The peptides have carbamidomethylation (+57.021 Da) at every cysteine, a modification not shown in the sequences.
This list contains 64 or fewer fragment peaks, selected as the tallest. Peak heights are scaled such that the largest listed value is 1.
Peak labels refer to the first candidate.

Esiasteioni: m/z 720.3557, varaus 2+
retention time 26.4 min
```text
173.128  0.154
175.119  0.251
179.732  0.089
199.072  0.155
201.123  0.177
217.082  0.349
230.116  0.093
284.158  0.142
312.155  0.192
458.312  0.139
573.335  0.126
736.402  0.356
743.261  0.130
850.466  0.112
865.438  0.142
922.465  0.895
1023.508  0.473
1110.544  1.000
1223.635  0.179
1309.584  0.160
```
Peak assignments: 175.119 = y1, 458.312 = y4, 573.335 = y5, 736.402 = y6, 865.438 = y7, 922.465 = y8, 1023.508 = y9, 1110.544 = y10, 1223.635 = y11, 217.082 = b2, 199.072 = b2-H2O, 312.155 = b3-H2O, 173.128 = int. SI-CO, 201.123 = int. SI
Candidate sequences:
* ESISTGEYDLAVR	very strong
Formula: C61H98N16O24
Calculated mass: 1438.6940 Da
Observed mass: 1438.697 Da

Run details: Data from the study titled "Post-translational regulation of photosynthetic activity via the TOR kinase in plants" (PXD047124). In terms of species, the sample is from Nicotiana benthamiana. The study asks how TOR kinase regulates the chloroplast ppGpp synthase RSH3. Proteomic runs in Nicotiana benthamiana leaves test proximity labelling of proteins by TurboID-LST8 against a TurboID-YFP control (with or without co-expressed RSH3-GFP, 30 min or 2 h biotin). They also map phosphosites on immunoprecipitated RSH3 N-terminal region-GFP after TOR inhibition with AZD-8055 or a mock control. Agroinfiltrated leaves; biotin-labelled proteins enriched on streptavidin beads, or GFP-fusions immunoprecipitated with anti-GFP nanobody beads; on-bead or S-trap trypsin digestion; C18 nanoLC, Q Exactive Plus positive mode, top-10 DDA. The sample: material: leaf; treatment: biotin labelling; extract: streptavidin enrichment of biotinylated proteins. The proteins had been digested by trypsin. Fragmentation technique: HCD.